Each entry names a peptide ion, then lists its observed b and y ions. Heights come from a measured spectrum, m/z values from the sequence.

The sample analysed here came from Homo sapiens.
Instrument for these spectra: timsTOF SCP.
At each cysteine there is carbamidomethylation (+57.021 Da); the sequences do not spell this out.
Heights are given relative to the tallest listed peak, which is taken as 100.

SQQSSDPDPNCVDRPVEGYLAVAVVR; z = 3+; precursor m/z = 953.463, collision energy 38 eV
MZ: 344.156 int: 54 assignment: b3
MZ: 431.188 int: 48 assignment: b4
MZ: 444.293 int: 28 assignment: y4
MZ: 518.221 int: 43 assignment: b5
MZ: 543.361 int: 39 assignment: y5
MZ: 614.398 int: 35 assignment: y6
MZ: 633.247 int: 51 assignment: b6
MZ: 636.869 int: 53 assignment: y12++
MZ: 714.920 int: 55 assignment: y13++
MZ: 727.482 int: 27 assignment: y7
MZ: 772.433 int: 51 assignment: y14++
MZ: 793.829 int: 21 assignment: b14++
MZ: 845.327 int: 28 assignment: b8
MZ: 891.889 int: 100 assignment: b16++
MZ: 947.567 int: 39 assignment: y9
MZ: 956.411 int: 44 assignment: b17++
MZ: 984.921 int: 37 assignment: b18++
MZ: 1007.531 int: 51 assignment: y18++
MZ: 1066.453 int: 40 assignment: b19++
MZ: 1113.570 int: 45 assignment: y20++
MZ: 1214.600 int: 71 assignment: y22++
MZ: 1258.116 int: 38 assignment: y23++

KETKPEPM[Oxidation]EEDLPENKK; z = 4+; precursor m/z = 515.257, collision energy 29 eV
MZ: 258.145 int: 45 assignment: b2
MZ: 292.674 int: 35 assignment: b5++
MZ: 308.177 int: 100 assignment: y5++
MZ: 357.195 int: 55 assignment: b6++
MZ: 359.193 int: 34 assignment: b3
MZ: 364.719 int: 46 assignment: y6++
MZ: 389.251 int: 44 assignment: y3
MZ: 405.721 int: 50 assignment: b7++
MZ: 479.239 int: 80 assignment: b8++
MZ: 487.287 int: 45 assignment: b4
MZ: 518.293 int: 63 assignment: y4
MZ: 543.760 int: 50 assignment: b9++
MZ: 608.282 int: 62 assignment: b10++
MZ: 615.346 int: 48 assignment: y5
MZ: 624.792 int: 12 assignment: y10++
MZ: 665.795 int: 92 assignment: b11++
MZ: 713.383 int: 18 assignment: b6
MZ: 722.337 int: 42 assignment: b12++
MZ: 728.430 int: 25 assignment: y6
MZ: 810.436 int: 32 assignment: b7
MZ: 843.457 int: 24 assignment: y7
MZ: 957.471 int: 28 assignment: b8
MZ: 965.459 int: 22 assignment: y16++

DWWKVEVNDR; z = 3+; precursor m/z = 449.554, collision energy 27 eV
MZ: 290.146 int: 59 assignment: y2
MZ: 302.114 int: 48 assignment: b2
MZ: 404.189 int: 55 assignment: y3
MZ: 430.235 int: 69 assignment: y7++
MZ: 503.257 int: 56 assignment: y4
MZ: 523.275 int: 45 assignment: y8++
MZ: 632.300 int: 38 assignment: y5
MZ: 731.368 int: 100 assignment: y6
MZ: 844.399 int: 36 assignment: b6
MZ: 859.463 int: 35 assignment: y7

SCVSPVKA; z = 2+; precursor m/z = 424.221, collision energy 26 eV
MZ: 248.070 int: 40 assignment: b2
MZ: 317.218 int: 35 assignment: y3
MZ: 347.138 int: 30 assignment: b3
MZ: 414.271 int: 62 assignment: y4
MZ: 434.170 int: 41 assignment: b4
MZ: 501.303 int: 100 assignment: y5
MZ: 531.223 int: 33 assignment: b5
MZ: 600.372 int: 71 assignment: y6
MZ: 630.292 int: 7 assignment: b6
MZ: 760.402 int: 12 assignment: y7

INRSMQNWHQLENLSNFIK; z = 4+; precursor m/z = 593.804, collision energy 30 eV
MZ: 260.197 int: 48 assignment: y2
MZ: 407.265 int: 34 assignment: y3
MZ: 471.267 int: 56 assignment: b4
MZ: 515.748 int: 49 assignment: b8++
MZ: 521.308 int: 35 assignment: y4
MZ: 584.277 int: 27 assignment: b9++
MZ: 602.308 int: 31 assignment: b5
MZ: 608.340 int: 49 assignment: y5
MZ: 648.307 int: 100 assignment: b10++
MZ: 704.849 int: 21 assignment: b11++
MZ: 721.424 int: 33 assignment: y6
MZ: 769.370 int: 55 assignment: b12++
MZ: 826.392 int: 51 assignment: b13++
MZ: 835.467 int: 25 assignment: y7
MZ: 844.409 int: 18 assignment: b7
MZ: 964.510 int: 23 assignment: y8